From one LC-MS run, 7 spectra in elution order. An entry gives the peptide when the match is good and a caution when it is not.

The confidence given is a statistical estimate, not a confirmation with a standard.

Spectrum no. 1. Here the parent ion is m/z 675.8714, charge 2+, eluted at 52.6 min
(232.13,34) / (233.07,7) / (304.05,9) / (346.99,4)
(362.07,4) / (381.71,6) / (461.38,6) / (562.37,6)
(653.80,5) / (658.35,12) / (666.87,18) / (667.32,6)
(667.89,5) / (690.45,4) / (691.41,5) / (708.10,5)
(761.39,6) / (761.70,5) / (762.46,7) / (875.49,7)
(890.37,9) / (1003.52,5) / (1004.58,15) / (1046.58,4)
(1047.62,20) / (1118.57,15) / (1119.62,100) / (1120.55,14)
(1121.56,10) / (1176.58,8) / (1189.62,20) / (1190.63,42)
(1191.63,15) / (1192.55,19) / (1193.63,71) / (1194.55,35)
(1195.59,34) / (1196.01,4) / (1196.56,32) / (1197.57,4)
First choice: (tmtpro)-GVTQ(deam)ALEDGR
Posterior probability: 75%
Other candidates: (tmtpro)-GVTQALEDGR selected as M+1 15%
A deamidated peptide is hard to tell from a heavier isotope of the unmodified one.
Annotated peaks for the leading candidate:
* 1119.62 = b8
* 232.13 = y2
* 666.87 = parent-H2O(2+)
* 1004.58 = b7
* 1120.55 = b8+i
* 890.37 = y8
* 1176.58 = b9
* 875.49 = b6
* 762.46 = b5
* 461.38 = b2
* 562.37 = b3
* 691.41 = b4

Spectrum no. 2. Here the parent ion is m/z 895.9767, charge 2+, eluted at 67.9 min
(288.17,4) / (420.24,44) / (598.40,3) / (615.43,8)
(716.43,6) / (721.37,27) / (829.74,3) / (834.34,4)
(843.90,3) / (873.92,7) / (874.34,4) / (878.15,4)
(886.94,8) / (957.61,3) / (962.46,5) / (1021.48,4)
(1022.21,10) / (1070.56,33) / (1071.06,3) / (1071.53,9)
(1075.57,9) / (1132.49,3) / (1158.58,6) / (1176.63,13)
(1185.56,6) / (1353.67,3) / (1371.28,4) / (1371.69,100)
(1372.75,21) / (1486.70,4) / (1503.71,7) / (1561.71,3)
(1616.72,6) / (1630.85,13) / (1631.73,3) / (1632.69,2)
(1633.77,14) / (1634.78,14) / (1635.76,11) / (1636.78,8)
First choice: (tmtpro)-N(deam)GEDLQLTPTELR
Posterior probability: 99%
Other candidates: -
Annotated peaks:
* 1371.69 = y12
* 420.24 = b1
* 1070.56 = y9
* 721.37 = b4
* 1372.75 = y12+i
* 1176.63 = b8
* 1075.57 = b7
* 886.94 = parent-H2O(2+)
* 615.43 = y5
* 1503.71 = b11
* 1158.58 = b8-H2O
* 716.43 = y6
* 1185.56 = y10
* 1616.72 = b12
* 962.46 = b6
* 834.34 = b5
* 1486.70 = b11-NH3
* 288.17 = y2
* 1353.67 = y12-H2O
* 957.61 = y8
* 598.40 = y5-NH3

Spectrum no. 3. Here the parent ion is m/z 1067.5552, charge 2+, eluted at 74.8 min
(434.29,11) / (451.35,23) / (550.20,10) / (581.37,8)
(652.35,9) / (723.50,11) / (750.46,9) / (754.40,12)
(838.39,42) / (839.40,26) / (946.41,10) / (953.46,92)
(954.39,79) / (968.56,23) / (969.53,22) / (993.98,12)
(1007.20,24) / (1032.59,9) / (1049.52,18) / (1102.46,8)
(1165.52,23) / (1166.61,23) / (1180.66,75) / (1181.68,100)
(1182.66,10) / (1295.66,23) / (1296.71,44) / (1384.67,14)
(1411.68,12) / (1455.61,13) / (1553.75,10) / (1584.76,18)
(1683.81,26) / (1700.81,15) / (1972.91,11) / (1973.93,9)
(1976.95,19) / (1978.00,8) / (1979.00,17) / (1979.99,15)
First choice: (tmtpro)-EFAADDPDFAAEVK(tmtpro) selected as M+1
Posterior probability: 99%
Other candidates: -
Annotated peaks:
* 953.46 = b6
* 1180.66 = y8
* 838.39 = b5
* 839.40 = b5+i
* 968.56 = y6
* 1295.66 = y9
* 451.35 = y1
* 1165.52 = b8
* 723.50 = b4
* 434.29 = b1
* 750.46 = y4
* 1032.59 = b7-H2O
* 652.35 = b3
* 581.37 = b2

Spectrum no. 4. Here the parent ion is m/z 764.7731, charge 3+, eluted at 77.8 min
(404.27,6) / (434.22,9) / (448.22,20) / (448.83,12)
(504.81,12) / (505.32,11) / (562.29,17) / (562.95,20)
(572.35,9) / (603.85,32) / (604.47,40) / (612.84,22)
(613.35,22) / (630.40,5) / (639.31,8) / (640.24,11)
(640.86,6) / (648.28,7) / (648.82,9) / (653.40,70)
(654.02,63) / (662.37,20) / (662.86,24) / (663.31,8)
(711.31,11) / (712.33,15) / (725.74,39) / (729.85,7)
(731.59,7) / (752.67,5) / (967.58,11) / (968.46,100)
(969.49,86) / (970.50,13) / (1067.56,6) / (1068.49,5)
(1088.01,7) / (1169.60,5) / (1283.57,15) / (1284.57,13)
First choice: (tmtpro)-VILAGHIDTVPIADNVPSR selected as M+1
Posterior probability: 98%
Other candidates: -
Annotated peaks:
* 968.46 = y9
* 653.40 = b10-H2O(2+)
* 603.85 = b9-H2O(2+)
* 662.86 = b10(2+)
* 612.84 = b9(2+)
* 448.22 = b6(2+)
* 562.29 = b8(2+)
* 1283.57 = y12
* 1284.57 = y12+i
* 504.81 = b7(2+)
* 711.31 = b11(2+)
* 572.35 = y5
* 1067.56 = y10
* 404.27 = b1
* 1068.49 = y10+i
* 630.40 = b3

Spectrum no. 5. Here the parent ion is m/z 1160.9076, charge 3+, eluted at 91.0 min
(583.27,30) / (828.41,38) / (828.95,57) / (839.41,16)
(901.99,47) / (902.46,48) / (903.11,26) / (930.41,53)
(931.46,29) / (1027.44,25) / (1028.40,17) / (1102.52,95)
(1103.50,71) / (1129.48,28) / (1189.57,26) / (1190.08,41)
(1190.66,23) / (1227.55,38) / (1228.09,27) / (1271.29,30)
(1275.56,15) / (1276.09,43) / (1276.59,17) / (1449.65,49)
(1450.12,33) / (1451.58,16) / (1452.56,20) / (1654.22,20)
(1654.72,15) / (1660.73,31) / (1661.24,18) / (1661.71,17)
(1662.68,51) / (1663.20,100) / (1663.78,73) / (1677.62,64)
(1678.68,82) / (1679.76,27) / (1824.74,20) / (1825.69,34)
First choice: (tmtpro)-YDAANTSPVK(tmtpro)FPEAYDGDFFAGEFGR selected as M+1
Posterior probability: 90%
Other candidates: -
Annotated peaks:
* 1102.52 = y10
* 1678.68 = y15+i
* 1103.50 = y10+i
* 1677.62 = y15
* 828.95 = b10(2+)
* 930.41 = y8
* 1449.65 = y24(2+)
* 902.46 = b11(2+)
* 1276.09 = b18(2+)
* 1190.08 = b16(2+)
* 1227.55 = y19(2+)
* 583.27 = b2
* 931.46 = y8+i
* 1129.48 = y17(2+)
* 1027.44 = b7
* 1824.74 = y16
* 1028.40 = b7+i
* 839.41 = b5 or y15(2+)
* 1451.58 = y13

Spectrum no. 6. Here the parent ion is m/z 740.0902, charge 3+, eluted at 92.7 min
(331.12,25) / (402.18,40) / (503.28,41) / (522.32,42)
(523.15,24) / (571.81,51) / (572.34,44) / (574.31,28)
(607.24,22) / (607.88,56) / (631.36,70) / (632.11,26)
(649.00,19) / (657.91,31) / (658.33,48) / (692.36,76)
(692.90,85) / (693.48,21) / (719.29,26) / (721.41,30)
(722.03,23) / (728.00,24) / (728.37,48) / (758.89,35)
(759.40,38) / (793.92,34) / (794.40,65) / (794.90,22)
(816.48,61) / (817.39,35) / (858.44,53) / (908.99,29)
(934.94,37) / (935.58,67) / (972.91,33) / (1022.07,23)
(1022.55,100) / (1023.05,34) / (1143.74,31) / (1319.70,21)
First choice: (tmtpro)-GLDLVLGAVATSGGAGATAGVR selected as M+1
Posterior probability: 90%
Other candidates: -
Annotated peaks:
* 1022.55 = b21(2+)
* 692.36 = b12-H2O(2+)
* 631.36 = y7
* 794.40 = b15(2+)
* 816.48 = y10
* 858.44 = b17(2+)
* 658.33 = b11(2+)
* 503.28 = y5
* 402.18 = y4
* 759.40 = y9
* 817.39 = y10+i
* 758.89 = b14(2+)
* 972.91 = b20(2+)
* 908.99 = b18(2+)
* 574.31 = y6
* 331.12 = y3
* 649.00 = b11-H2O(2+)

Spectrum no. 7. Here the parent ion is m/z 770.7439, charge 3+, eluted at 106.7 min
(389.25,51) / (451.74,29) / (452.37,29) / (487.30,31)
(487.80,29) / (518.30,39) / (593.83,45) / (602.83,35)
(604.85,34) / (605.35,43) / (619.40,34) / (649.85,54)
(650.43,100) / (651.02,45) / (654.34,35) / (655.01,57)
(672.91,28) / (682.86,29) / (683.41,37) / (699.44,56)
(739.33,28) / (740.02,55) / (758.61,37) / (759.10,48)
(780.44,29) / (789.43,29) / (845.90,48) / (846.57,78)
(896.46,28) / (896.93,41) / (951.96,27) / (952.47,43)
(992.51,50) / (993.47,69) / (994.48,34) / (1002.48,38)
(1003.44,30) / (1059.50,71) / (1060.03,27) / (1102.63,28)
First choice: (tmtpro)-GEVAQLAETINQMTETLR selected as M+2
Posterior probability: 65%
Other candidates: (tmtpro)-GEVAQLAETIN(deam)QMTETLR selected as M+1 20%; (tmtpro)-GEVAQLAETINQ(deam)MTETLR selected as M+1 5%
A deamidated peptide is hard to tell from a heavier isotope of the unmodified one.
Annotated peaks for the leading candidate:
* 389.25 = y3
* 992.51 = y8
* 845.90 = b13(2+)
* 518.30 = y4
* 602.83 = b9(2+)
* 619.40 = y5
* 451.74 = b6(2+)
* 789.43 = b5
* 1102.63 = b8
* 896.46 = b14(2+)
* 951.96 = b15-H2O(2+) or b15-NH3(2+)

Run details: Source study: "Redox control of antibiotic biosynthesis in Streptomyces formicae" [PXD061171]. Derived from Streptomyces formicae. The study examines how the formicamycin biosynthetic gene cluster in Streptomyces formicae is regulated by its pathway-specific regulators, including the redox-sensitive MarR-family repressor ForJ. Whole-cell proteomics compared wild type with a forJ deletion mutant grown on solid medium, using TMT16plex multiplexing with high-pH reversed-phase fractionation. Sample conditions: material: whole-cell biomass; medium: SFM agar; time: 5 days growth. Cleaved with trypsin. The fragmentation method was CID, and the measurements were made on Orbitrap Eclipse. Low-resolution MS/MS; allow 0.5 m/z on fragment masses.